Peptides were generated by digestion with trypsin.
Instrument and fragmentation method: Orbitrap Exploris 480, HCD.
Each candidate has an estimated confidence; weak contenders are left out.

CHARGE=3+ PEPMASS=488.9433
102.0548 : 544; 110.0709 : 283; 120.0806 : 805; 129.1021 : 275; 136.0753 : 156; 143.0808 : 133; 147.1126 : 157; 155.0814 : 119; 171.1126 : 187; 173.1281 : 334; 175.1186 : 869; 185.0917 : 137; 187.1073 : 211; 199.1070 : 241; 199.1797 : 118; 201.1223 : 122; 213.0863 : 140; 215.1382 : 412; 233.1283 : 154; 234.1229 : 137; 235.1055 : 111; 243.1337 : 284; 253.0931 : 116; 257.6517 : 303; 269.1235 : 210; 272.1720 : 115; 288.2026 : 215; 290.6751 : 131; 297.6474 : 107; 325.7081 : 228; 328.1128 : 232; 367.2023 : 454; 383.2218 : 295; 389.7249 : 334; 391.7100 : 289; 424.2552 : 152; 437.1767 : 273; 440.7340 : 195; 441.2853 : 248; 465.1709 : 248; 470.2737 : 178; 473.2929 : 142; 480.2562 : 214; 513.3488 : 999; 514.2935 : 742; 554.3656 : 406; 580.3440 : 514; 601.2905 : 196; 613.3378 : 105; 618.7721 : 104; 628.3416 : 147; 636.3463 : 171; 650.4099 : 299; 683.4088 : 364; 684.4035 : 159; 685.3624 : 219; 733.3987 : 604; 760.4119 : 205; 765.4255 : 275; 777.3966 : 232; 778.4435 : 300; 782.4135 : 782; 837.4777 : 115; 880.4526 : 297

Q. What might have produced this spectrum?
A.
1. KALQIEPGNPEIR | confident

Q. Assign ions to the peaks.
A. 102.0548 E immonium | 175.1186 y1 | 257.6517 y4^2 | 269.1235 int PGN | 288.2026 y2 | 391.7100 y7^2 | 424.2552 b4-NH3 | 441.2853 b4 | 514.2935 y4 | 554.3656 b5 | 628.3416 y5 | 683.4088 b6 | 685.3624 y6 | 782.4135 y7 | 837.4777 b8

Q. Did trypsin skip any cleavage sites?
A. 1, namely after K1.

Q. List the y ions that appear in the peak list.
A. y1, y2, y4, y5, y6 and y7.

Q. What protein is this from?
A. Conserved hypothetical TPR repeat protein (RL0936, Q1MKS1, Rhizobium johnstonii), residues 77 to 89; number of other genes with the same peptide: 16.